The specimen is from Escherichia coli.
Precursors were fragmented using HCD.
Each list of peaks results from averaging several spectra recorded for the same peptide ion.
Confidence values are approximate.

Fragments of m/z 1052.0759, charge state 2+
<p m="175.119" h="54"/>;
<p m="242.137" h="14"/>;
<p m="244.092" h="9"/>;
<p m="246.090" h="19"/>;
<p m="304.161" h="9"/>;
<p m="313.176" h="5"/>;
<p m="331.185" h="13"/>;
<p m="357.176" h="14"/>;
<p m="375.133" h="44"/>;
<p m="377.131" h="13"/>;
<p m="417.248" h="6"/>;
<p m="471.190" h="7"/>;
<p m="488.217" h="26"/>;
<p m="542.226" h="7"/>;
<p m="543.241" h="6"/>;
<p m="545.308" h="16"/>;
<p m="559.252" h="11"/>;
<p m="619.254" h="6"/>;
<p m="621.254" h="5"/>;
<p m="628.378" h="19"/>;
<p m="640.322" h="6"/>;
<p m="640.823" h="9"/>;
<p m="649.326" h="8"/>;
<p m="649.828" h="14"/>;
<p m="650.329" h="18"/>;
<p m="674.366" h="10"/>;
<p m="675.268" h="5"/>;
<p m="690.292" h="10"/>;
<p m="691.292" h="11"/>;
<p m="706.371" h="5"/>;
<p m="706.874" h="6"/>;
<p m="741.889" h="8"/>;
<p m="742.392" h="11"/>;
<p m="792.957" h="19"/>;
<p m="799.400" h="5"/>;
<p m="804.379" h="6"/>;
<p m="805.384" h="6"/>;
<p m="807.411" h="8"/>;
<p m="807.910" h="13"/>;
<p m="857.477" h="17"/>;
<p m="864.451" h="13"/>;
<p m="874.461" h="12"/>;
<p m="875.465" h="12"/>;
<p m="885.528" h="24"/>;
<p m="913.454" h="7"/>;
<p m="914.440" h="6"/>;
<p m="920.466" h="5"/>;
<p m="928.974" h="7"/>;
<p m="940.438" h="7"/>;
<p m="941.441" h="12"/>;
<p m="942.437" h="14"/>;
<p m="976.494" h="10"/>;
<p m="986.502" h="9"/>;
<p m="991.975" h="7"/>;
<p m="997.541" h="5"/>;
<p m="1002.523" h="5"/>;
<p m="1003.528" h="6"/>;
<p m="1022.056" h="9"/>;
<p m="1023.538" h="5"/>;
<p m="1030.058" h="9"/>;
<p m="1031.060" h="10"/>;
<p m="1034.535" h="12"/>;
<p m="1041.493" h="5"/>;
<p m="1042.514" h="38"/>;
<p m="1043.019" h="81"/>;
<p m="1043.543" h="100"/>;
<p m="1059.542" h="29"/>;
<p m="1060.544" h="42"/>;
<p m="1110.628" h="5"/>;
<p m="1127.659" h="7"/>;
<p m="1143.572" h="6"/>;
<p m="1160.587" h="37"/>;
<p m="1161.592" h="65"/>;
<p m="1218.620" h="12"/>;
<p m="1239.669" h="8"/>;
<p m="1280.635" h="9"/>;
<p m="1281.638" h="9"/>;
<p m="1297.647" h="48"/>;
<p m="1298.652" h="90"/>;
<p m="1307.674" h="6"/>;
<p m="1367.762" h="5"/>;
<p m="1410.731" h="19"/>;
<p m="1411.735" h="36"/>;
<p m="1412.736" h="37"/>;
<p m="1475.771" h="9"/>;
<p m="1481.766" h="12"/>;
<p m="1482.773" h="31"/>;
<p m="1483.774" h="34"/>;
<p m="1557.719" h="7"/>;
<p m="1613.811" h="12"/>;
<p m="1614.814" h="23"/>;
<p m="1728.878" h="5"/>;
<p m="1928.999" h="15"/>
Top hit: LFEESLKEIETRPGSIVR
Conf.: 90%
PTMs: none
Matched intensity: 13%
Matched peaks: 175.12 (y1), 628.38 (y6), 885.53 (y8), 1127.66 (y10), 792.96 (y14++), 857.48 (y15++), 976.49 (b8), 1218.62 (b10), 1475.77 (b12), 997.54 (y9-NH3), 1110.63 (y10-NH3), 1239.67 (y11-NH3), 1367.76 (y12-NH3)